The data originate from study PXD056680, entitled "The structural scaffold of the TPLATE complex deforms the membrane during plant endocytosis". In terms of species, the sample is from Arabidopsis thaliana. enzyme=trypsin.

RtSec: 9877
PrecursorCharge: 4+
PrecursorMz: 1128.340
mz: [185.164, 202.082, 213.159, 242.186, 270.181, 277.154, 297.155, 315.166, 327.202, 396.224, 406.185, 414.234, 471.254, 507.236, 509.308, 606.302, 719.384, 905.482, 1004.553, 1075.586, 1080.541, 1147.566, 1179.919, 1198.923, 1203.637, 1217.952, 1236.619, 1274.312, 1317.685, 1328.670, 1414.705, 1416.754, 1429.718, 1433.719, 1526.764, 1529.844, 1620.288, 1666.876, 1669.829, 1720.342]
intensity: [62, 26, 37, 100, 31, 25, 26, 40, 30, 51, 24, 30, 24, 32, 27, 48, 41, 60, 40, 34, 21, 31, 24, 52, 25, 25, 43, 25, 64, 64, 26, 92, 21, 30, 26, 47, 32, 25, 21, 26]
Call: LVNSIYILGVTVADH(cam)DNSINVFEC(cam)IHIVNQAVSVIVTAC(cam)R
How sure: 55%
Competing matches: LVNSIYILGVTVADHDNSINVFEC(cam)IH(cam)IVNQAVSVIVTAC(cam)R (prob. 10%); LVNSIYILGVTVADHDNSINVFE(cam)C(cam)IHIVNQAVSVIVTAC(cam)R (prob. 5%)
The peaks do not settle the modification site.
Observed mass: 4509.331 Da
Peak identities, taking the likeliest candidate: 406.185 [y3]; 507.236 [y4]; 606.302 [y5]; 719.384 [y6]; 905.482 [y8]; 1004.553 [y9]; 1075.586 [y10]; 1203.637 [y11]; 1317.685 [y12]; 1416.754 [y13]; 1529.844 [y14]; 1666.876 [y15]; 1429.718 [y25 2+]; 1526.764 [y26 2+]; 1179.919 [y31 3+]; 1198.923 [y32 3+]; 1236.619 [y33 3+]; 1274.312 [y34 3+]; 1328.670 [y35 3+]; 213.159 [b2]; 327.202 [b3]; 414.234 [b4]; 396.224 [b4-H2O]; 509.308 [b5-H2O]; 185.164 [a2]; 202.082 [NS internal]; 270.181 [LGV internal]; 277.154 [IY internal]; 297.155 [NSI-H2O internal]; 315.166 [NSI internal]